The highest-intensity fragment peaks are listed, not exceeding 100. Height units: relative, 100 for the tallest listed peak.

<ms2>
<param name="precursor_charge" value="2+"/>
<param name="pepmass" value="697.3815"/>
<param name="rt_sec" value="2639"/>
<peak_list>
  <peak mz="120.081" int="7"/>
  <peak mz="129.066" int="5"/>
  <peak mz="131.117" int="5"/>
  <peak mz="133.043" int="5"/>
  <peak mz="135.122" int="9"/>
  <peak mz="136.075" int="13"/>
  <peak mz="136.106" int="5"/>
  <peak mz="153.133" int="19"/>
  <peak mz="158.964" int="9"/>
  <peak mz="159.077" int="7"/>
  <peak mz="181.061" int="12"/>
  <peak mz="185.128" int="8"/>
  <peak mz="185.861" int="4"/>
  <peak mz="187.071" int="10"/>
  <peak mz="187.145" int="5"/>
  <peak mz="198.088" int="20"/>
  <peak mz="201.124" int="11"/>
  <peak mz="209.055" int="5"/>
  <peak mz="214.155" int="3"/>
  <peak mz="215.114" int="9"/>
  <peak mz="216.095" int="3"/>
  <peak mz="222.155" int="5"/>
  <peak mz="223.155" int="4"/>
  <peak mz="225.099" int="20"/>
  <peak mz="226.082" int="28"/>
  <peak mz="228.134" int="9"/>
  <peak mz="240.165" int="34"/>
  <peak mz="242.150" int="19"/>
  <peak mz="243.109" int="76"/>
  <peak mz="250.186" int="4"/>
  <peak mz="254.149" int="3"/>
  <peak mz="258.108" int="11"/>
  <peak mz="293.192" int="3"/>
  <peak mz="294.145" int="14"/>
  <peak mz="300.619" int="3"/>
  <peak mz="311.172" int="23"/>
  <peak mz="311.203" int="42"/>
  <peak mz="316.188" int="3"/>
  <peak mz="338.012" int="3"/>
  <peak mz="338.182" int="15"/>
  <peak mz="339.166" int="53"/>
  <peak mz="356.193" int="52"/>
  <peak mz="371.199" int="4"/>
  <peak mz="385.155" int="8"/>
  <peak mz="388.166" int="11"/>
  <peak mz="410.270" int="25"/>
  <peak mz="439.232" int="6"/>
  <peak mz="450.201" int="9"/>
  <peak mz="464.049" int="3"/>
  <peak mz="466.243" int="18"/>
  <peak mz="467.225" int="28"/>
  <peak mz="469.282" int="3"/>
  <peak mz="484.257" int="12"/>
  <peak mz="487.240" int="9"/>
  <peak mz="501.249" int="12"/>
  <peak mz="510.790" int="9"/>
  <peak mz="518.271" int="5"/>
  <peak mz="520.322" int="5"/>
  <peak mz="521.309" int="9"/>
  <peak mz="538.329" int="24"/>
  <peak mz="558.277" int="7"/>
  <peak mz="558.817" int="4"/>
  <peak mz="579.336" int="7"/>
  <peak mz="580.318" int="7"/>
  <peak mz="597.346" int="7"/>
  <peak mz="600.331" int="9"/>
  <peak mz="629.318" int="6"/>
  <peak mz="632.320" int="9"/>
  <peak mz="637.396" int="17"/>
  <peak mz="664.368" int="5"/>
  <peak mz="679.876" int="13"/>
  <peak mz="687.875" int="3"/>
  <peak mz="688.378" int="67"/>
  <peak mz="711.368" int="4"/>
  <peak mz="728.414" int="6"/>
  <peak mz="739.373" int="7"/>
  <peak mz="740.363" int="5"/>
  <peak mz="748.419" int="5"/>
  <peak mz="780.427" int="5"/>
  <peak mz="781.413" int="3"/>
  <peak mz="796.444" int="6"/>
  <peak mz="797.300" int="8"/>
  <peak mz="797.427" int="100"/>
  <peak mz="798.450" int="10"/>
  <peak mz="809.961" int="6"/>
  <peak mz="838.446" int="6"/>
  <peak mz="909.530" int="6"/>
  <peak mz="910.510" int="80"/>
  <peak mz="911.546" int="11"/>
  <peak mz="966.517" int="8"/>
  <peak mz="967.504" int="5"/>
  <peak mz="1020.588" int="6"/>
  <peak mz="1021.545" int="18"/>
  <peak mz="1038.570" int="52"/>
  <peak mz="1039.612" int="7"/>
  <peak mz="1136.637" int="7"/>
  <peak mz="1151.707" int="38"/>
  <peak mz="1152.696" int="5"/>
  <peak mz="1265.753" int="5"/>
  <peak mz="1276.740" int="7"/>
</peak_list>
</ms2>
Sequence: QNLQIC[Carbamidomethyl]VQVASK[Label:13C(6)], 75%; alternatively QNLQLC[Carbamidomethyl]VQVASK[Label:13C(6)], 25%
Peak labels for the leading candidate: 153.133 y1 | 240.165 y2 | 311.203 y3 | 410.270 y4 | 538.329 y5 | 637.396 y6 | 797.427 y7 | 910.510 y8 | 1038.570 y9 | 243.109 b2 | 356.193 b3 | 135.122 y1-H2O | 136.106 y1-NH3 | 222.155 y2-H2O | 293.192 y3-H2O | 520.322 y5-H2O | 1021.545 y9-NH3 | 225.099 b2-H2O | 226.082 b2-NH3 | 338.182 b3-H2O | 339.166 b3-NH3 | 466.243 b4-H2O | 467.225 b4-NH3 | 215.114 a2 | 688.378 p-H2O++ | 159.077 internal AS | 214.155 internal LQ-CO | 228.134 internal NL | 242.150 internal LQ | 388.166 internal C[Carbamidomethyl]VQ | 469.282 internal NLQI | 487.240 internal C[Carbamidomethyl]VQV | 501.249 internal QIC[Carbamidomethyl]V | 133.043 immonium C(cam)

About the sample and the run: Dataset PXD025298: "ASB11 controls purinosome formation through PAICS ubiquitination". Sample source (organism): Homo sapiens. Recorded for this sample: material: kidney cells; treatment: proteasome inhibitor MG132; dose: 1 mM; time: 16 hours; medium: SILAC DMEM with 10% dialyzed fetal bovine serum; extract: K-ε-GG ubiquitin remnant peptide enrichment; method: SILAC (heavy Arg10/Lys6 vs light), Orbitrap Elite; silac mix: ASB11 overexpression (heavy) vs empty vector (light). Proteins were proteolysed with trypsin. Ions fragmented via HCD.